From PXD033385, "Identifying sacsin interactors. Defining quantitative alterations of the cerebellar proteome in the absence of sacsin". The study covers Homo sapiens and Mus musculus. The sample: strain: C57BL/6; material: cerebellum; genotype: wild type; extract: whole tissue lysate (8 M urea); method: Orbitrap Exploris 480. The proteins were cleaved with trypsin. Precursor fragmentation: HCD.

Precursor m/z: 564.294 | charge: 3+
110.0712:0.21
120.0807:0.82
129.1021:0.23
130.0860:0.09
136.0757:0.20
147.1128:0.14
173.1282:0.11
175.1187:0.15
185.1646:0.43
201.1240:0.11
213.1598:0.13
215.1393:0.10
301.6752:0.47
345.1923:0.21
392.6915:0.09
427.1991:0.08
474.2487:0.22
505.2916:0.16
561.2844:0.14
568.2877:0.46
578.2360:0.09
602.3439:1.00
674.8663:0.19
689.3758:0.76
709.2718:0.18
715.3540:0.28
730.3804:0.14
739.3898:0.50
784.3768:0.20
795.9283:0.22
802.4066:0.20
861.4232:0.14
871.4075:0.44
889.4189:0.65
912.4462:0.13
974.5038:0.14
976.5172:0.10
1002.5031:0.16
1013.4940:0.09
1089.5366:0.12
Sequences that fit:
#1 RFTYFSSLSPMARK | 99%
Theoretical neutral mass: 1689.8661 Da | Share of listed intensity explained: 69% | Cleavages seen: 7 of 13 | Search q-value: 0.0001 | Residues the ladder does not order: R1-Y4, M11-R13
Marked peaks: y1+ 147.1128; y4+ 505.2916; y5+ 602.3439; y5++ 301.6752; y6+ 689.3758; y6++ 345.1923; y9+ 976.5172; b4+ 568.2877; b5+ 715.3540; b7+ 889.4189; b8+ 1002.5031; b9+ 1089.5366; y1-H2O+ 129.1021; y1-NH3+ 130.0860; b6-H2O+ 784.3768; b6-H2O++ 392.6915; b7-H2O+ 871.4075; a7+ 861.4232; a8+ 974.5038; internal SL-CO 173.1282; internal SL 201.1240; immonium F 120.0807; immonium Y 136.0757